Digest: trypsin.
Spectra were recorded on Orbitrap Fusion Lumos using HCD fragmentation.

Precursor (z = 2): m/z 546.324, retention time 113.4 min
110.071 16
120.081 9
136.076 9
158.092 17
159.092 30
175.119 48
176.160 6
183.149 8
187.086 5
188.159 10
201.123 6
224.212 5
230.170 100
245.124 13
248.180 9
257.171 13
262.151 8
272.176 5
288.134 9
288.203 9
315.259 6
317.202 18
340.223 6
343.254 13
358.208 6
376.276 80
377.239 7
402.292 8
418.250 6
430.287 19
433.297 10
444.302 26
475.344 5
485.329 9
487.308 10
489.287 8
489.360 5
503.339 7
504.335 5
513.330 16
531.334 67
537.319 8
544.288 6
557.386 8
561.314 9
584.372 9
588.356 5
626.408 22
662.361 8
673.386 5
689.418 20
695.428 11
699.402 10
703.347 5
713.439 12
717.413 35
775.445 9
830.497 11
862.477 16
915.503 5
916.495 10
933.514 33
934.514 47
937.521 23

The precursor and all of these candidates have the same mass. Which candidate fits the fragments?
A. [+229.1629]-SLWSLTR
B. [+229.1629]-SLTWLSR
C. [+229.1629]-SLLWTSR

Candidate B. Count the b and y ions that match: 5 for A, 10 for B and 7 for C.

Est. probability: 99%
Peak labels:
ion	m/z
y1-NH3+	158.09
imm. W	159.09
y1+	175.12
cleaved tag	230.17
y2-NH3+	245.12
y2+	262.15
b1+	317.20
y3-NH3+	358.21
a2+	402.29
b2+	430.29
a3+	503.34
b3+	531.33
precursor-H2O++	537.32
y4-NH3+	544.29
y4+	561.31
y5+	662.36
a4+	689.42
b4-H2O+	699.40
b4+	717.41
y6+	775.45
b5+	830.50